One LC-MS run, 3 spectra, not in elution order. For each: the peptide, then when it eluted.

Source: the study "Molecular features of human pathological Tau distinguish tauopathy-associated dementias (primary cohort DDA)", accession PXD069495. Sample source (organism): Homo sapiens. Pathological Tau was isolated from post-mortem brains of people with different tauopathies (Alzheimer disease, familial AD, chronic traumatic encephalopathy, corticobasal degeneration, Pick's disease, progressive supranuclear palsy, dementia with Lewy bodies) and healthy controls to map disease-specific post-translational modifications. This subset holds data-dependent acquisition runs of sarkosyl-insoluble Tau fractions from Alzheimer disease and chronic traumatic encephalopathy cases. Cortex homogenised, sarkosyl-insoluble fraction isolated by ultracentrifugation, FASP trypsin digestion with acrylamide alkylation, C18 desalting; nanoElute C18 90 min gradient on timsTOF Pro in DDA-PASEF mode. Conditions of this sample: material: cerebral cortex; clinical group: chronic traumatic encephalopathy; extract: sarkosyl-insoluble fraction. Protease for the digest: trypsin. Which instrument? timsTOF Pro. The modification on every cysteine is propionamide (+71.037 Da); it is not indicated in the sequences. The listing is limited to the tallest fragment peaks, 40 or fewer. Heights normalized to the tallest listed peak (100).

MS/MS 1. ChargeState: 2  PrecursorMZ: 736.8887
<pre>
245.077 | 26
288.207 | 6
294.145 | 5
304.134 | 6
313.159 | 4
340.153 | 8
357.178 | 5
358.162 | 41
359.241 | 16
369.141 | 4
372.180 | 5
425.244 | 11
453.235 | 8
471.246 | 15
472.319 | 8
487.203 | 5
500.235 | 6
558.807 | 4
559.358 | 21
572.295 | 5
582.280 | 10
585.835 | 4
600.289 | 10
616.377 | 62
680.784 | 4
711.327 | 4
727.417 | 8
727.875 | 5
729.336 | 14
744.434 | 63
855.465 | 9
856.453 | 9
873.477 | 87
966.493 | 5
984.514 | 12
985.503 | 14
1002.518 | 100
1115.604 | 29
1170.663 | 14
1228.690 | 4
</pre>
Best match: EN[Deamidated]LLEEQGSIALR
How sure: firm, 98%
What each peak is: 245.077 = b2; 288.207 = y2; 340.153 = b3-18; 358.162 = b3; 359.241 = y3; 372.180 = int(LEE); 453.235 = b4-18; 471.246 = b4; 472.319 = y4; 500.235 = int(LEEQ); 559.358 = y5; 572.295 = a5; 582.280 = b5-18; 600.289 = b5; 616.377 = y6; 711.327 = b6-18; 727.417 = y7-17; 727.875 = precursor-18^2; 729.336 = b6; 744.434 = y7; 855.465 = y8-18; 856.453 = y8-17; 873.477 = y8; 984.514 = y9-18; 985.503 = y9-17; 1002.518 = y9; 1115.604 = y10; 1228.690 = y11
RT: 63.0 min

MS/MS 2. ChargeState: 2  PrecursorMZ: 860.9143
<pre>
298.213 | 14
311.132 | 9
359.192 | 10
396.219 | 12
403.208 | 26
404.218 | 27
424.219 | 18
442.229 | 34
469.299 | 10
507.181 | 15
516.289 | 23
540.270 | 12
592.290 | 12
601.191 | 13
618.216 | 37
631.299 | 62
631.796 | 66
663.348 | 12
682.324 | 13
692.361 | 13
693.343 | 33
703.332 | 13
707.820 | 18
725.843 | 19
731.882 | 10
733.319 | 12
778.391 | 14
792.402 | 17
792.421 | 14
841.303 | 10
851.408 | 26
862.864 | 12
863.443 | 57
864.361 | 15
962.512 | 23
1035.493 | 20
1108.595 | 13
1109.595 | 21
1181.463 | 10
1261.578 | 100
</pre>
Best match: ASISTPEEQDFINNR
How sure: firm, 99%
What each peak is: 359.192 = b4; 403.208 = y3; 442.229 = b5-18; 516.289 = y4; 631.299 = y10^2; 631.796 = y10^2 M+1; 663.348 = y5; 778.391 = y6; 1035.493 = y8; 1261.578 = y10
RT: 50.9 min

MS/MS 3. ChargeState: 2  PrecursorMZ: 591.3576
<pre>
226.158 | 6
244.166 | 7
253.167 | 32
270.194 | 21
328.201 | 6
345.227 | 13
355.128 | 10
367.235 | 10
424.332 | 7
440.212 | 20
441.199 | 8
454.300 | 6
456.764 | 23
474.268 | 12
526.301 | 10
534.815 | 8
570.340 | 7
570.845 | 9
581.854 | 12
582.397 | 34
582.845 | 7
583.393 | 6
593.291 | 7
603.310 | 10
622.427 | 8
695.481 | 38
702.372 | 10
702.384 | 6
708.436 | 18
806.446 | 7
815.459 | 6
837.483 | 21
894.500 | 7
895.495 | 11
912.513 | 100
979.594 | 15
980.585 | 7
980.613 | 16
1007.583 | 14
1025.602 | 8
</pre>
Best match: LRPLVEEGLR
How sure: firm, 99%
What each peak is: 253.167 = b2-17; 270.194 = b2; 328.201 = y3-17; 345.227 = y3; 456.764 = y8^2; 474.268 = y4; 526.301 = y9-17^2; 534.815 = y9^2; 582.845 = precursor-17^2; 603.310 = y5; 702.384 = y6; 708.436 = b6; 815.459 = y7; 837.483 = b7; 894.500 = b8; 895.495 = y8-17; 912.513 = y8; 979.594 = a9; 1007.583 = b9
RT: 37.5 min